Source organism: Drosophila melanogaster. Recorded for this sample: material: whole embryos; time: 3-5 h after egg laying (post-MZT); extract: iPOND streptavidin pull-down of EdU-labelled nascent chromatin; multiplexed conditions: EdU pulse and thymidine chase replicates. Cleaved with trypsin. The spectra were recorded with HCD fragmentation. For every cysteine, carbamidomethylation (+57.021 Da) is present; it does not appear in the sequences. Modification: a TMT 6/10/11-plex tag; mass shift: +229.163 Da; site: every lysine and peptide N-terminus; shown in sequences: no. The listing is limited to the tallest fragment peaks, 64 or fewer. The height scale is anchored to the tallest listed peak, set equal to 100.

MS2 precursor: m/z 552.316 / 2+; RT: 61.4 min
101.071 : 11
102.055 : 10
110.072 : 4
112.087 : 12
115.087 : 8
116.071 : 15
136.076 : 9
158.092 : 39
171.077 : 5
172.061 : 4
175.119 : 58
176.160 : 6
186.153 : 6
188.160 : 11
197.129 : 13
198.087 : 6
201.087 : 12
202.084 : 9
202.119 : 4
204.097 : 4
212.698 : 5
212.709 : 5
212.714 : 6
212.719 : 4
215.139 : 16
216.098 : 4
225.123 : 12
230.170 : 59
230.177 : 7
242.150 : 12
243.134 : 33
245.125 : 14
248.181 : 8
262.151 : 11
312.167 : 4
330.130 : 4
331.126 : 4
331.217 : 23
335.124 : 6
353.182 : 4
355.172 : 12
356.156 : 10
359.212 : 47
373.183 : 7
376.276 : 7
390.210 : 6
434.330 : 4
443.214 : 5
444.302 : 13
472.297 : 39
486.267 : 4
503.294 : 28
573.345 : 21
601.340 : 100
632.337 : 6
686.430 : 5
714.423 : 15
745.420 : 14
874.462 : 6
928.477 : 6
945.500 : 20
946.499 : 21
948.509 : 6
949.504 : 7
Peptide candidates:
- ELELQSR (prob. 95%)
Modified residues: only the fixed ones | Calculated monoisotopic mass: 1102.6185 Da | Intensity explained: 70% | Cleavages seen: 6 of 6 | Observed mass: 1102.617 Da | Order not fixed by the main ion series: none
Peak identities: 175.119 (y1) | 262.151 (y2) | 390.210 (y3) | 503.294 (y4) | 632.337 (y5) | 745.420 (y6) | 359.212 (b1) | 472.297 (b2) | 601.340 (b3) | 714.423 (b4) | 158.092 (y1-NH3) | 245.125 (y2-NH3) | 373.183 (y3-NH3) | 486.267 (y4-NH3) | 331.217 (a1) | 444.302 (a2) | 573.345 (a3) | 686.430 (a4) | 198.087 (int(QS-H2O)) | 215.139 (int(LE-CO)) | 216.098 (int(QS)) | 225.123 (int(LE-H2O)) | 242.150 (int(LQ)) | 243.134 (int(LE)) | 101.071 (immonium Q) | 102.055 (immonium E) | 112.087 (immonium R-NH3) | 230.170 (cleaved tag)